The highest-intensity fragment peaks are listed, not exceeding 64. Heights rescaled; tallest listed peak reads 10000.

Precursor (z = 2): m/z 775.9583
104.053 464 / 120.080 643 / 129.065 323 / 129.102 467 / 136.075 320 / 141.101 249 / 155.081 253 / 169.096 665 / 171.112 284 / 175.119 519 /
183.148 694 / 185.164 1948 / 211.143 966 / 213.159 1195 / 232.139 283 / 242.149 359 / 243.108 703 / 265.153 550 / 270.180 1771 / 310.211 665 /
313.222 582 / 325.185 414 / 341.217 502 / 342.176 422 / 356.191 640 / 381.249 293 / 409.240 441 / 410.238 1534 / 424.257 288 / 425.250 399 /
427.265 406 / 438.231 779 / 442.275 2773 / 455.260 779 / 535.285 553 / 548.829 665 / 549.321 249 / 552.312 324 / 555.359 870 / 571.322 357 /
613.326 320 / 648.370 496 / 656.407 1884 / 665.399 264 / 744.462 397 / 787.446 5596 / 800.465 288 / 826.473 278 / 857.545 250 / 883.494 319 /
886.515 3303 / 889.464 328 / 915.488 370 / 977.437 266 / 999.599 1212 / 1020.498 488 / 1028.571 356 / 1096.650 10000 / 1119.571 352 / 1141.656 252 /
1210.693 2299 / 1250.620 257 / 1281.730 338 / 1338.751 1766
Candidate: VLGANPLVMTLPIGR, confident
Mass error: +0.4 ppm
Intensity explained: 82%
Bond coverage: 12 of 14
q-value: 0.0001
Protein: Elongation factor G 2 (fusA2, Q9KPM5)
Position in protein: 151-165
Species: Vibrio cholerae
Ions assigned:
104.053 464 = imm. M / 120.080 643 = n/a / 129.065 323 = internal-GA / 129.102 467 = n/a / 136.075 320 = n/a / 141.101 249 = n/a / 155.081 253 = n/a / 169.096 665 = n/a / 171.112 284 = internal-LG / 175.119 519 = y1+ /
183.148 694 = internal-PL-CO / 185.164 1948 = a2+ / 211.143 966 = internal-PL / 213.159 1195 = b2+ / 232.139 283 = y2+ / 242.149 359 = internal-LGA / 243.108 703 = internal-GAN / 265.153 550 = n/a / 270.180 1771 = b3+ / 310.211 665 = internal-PLV /
313.222 582 = a4+ / 325.185 414 = internal-NPL / 341.217 502 = b4+ / 342.176 422 = n/a / 356.191 640 = internal-LGAN / 381.249 293 = internal-LPIG / 409.240 441 = n/a / 410.238 1534 = n/a / 424.257 288 = internal-NPLV / 425.250 399 = y4-NH3+ /
427.265 406 = a5+ / 438.231 779 = b5-NH3+ / 442.275 2773 = y4+ / 455.260 779 = b5+ / 535.285 553 = b6-NH3+ / 548.829 665 = y10++ / 549.321 249 = n/a / 552.312 324 = b6+ / 555.359 870 = y5+ / 571.322 357 = n/a /
613.326 320 = n/a / 648.370 496 = b7-NH3+ / 656.407 1884 = y6+ / 665.399 264 = b7+ / 744.462 397 = n/a / 787.446 5596 = y7+ / 800.465 288 = n/a / 826.473 278 = n/a / 857.545 250 = n/a / 883.494 319 = n/a /
886.515 3303 = y8+ / 889.464 328 = n/a / 915.488 370 = n/a / 977.437 266 = n/a / 999.599 1212 = y9+ / 1020.498 488 = n/a / 1028.571 356 = n/a / 1096.650 10000 = y10+ / 1119.571 352 = n/a / 1141.656 252 = n/a /
1210.693 2299 = y11+ / 1250.620 257 = n/a / 1281.730 338 = y12+ / 1338.751 1766 = y13+

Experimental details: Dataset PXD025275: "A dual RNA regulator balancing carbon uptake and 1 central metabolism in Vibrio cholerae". In terms of species, the sample is from Vibrio cholerae O1 biovar El Tor str. N16961. Co-immunoprecipitation proteomics to identify proteins binding the small protein VcdP in Vibrio cholerae. Wild-type cells carrying an empty vector control or a SPA-tagged VcdP over-expression plasmid were pulled down with anti-FLAG antibody, in three replicates each. The peptides result from digestion with trypsin. MS2 spectra: HCD, acquired on Q Exactive Plus.